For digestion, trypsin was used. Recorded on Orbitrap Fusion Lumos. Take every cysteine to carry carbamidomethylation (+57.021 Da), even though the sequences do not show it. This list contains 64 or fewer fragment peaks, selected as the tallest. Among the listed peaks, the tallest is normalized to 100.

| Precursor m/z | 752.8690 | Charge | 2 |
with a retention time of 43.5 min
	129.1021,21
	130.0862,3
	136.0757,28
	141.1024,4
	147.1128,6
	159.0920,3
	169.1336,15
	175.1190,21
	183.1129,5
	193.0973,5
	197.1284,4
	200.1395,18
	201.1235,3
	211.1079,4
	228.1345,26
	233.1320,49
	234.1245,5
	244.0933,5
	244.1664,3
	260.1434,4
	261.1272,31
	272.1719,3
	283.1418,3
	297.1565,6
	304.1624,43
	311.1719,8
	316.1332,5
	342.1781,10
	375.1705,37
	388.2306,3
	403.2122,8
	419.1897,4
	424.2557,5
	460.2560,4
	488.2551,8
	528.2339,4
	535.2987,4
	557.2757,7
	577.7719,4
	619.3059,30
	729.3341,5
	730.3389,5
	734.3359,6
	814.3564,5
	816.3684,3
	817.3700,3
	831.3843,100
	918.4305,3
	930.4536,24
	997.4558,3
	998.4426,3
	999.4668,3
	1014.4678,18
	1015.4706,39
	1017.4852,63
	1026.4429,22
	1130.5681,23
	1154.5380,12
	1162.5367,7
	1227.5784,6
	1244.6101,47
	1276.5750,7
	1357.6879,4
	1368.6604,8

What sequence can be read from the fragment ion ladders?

The precursor sits at m/z 752.8690 with charge 2+, so the neutral mass is 1503.723 Da.

y-ion ladder, read starting at the C-terminus, from H2O plus a proton (19.018):
y1 175.1190: +156.1012 = R
y2 304.1624: +129.0434 = E
y3 419.1897: +115.0273 = D
y5 619.3059: +200.1162 = a gap that could be L/I + S, or T + V
y6 734.3359: +115.0300 = D
y7 831.3843: +97.0484 = P
y8 930.4536: +99.0693 = V
y9 1017.4852: +87.0316 = S
y10 1130.5681: +113.0829 = L/I
y11 1244.6101: +114.0420 = N
y12 1357.6879: +113.0778 = L/I
Gap from the last y ion to MH+: 147.04 = M(+15.99)

b ladder as read from the N-terminus, with a proton (1.007) as the base:
b2 261.1272: +260.1199 = a gap that could be L/I + M(+15.99), or P + Y
b3 375.1705: +114.0433 = N
b4 488.2551: +113.0846 = L/I

What the steps support is M[Oxidation]LNLSVPD[gap 200.1162]DER; they leave the rest open. Each L may be isoleucine.

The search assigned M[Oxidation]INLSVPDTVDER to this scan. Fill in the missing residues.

Gap 200.1162 -> TV (200.116)
The whole peptide comes to 1503.724 Da, against 1503.723 measured.

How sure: confident
Fragment ions:
  175.1190 y1
  304.1624 y2
  419.1897 y3
  619.3059 y5
  734.3359 y6
  831.3843 y7
  930.4536 y8
  1017.4852 y9
  1130.5681 y10
  1244.6101 y11
  1357.6879 y12
  261.1272 b2
  375.1705 b3
  488.2551 b4
  814.3564 y7-17
  999.4668 y9-18
  1227.5784 y11-17
  197.1284 b2-64
  311.1719 b3-64
  424.2557 b4-64
  557.2757 b5-18
  233.1320 a2
  460.2560 a4
  183.1129 internal-LS-18
  200.1395 internal-IN-28
  201.1235 internal-LS
  228.1345 internal-IN
  528.2339 internal-PDTVD